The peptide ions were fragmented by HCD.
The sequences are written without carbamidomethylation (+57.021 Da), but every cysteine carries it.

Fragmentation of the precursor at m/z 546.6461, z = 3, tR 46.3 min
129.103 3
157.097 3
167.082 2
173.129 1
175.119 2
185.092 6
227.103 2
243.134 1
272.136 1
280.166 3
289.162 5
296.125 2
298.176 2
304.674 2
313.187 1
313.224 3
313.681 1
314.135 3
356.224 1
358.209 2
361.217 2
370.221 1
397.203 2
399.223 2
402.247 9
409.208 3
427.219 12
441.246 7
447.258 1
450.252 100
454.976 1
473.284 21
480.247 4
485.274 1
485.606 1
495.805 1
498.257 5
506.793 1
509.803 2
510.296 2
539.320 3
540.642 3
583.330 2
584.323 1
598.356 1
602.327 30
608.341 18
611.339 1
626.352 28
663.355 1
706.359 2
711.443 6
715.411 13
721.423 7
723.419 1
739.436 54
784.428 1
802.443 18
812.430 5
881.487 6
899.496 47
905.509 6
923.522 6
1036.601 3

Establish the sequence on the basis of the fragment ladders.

The 3+ precursor at m/z 546.6461 corresponds to a neutral mass of 1636.916 Da.

y ions read from the C-terminal end; the starting point is water plus a proton (19.018):
y1 175.119: +156.101 = R
y2 289.162: +114.043 = N
y3 402.247: +113.085 = L/I
y4 473.284: +71.037 = A
y5 602.327: +129.043 = E
y6 715.411: +113.084 = L/I
y7 802.443: +87.032 = S
y8 899.496: +97.053 = P
Last y -> MH+ (whole peptide): 738.43 = an unassigned stretch

b series, N-terminal residue first, counted from a proton (1.007):
b 313.224: +312.217 = perhaps R + R
b 539.320: +226.096 = possibly E + P (order not shown)
b 626.352: +87.032 = S
b 739.436: +113.084 = L/I
b 923.522: +184.086 = possibly P + S (order not shown)
b 1036.601: +113.079 = L/I

So far the sequence reads [312.217][226.096]SLPSLEALNR, with masses in place of the unread parts. Read L as L or I.

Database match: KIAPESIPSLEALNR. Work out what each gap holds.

KIA accounts for the 312.217 gap (calc. 312.216).
PE accounts for the 226.096 gap (calc. 226.095).
Peptide mass: 1636.915 Da (calculated).

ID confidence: very strong, 99%
Matched peaks: 175.119 is y1 | 289.162 is y2 | 402.247 is y3 | 473.284 is y4 | 602.327 is y5 | 715.411 is y6 | 358.209 is y6^2 | 802.443 is y7 | 899.496 is y8 | 450.252 is y8^2 | 506.793 is y9^2 | 663.355 is y12^2 | 313.224 is b3 | 539.320 is b5 | 626.352 is b6 | 313.681 is b6^2 | 739.436 is b7 | 370.221 is b7^2 | 923.522 is b9 | 1036.601 is b10 | 583.330 is b11^2 | 272.136 is y2-NH3 | 784.428 is y7-H2O | 881.487 is y8-H2O | 441.246 is y8-H2O^2 | 608.341 is b6-H2O | 304.674 is b6-H2O^2 | 721.423 is b7-H2O | 361.217 is b7-H2O^2 | 905.509 is b9-H2O | 509.803 is b10-H2O^2 | 510.296 is b10-NH3^2 | 598.356 is a6 | 711.443 is a7 | 540.642 is p-H2O^3 | 157.097 is int. PS-CO | 167.082 is int. PS-H2O | 185.092 is int. PS | 227.103 is int. PE | 243.134 is int. LE | 280.166 is int. SIP-H2O | 296.125 is int. PES-H2O | 298.176 is int. SIP | 314.135 is int. PES | 427.219 is int. PESI | 498.257 is int. PSLEA | 611.339 is int. PSLEAL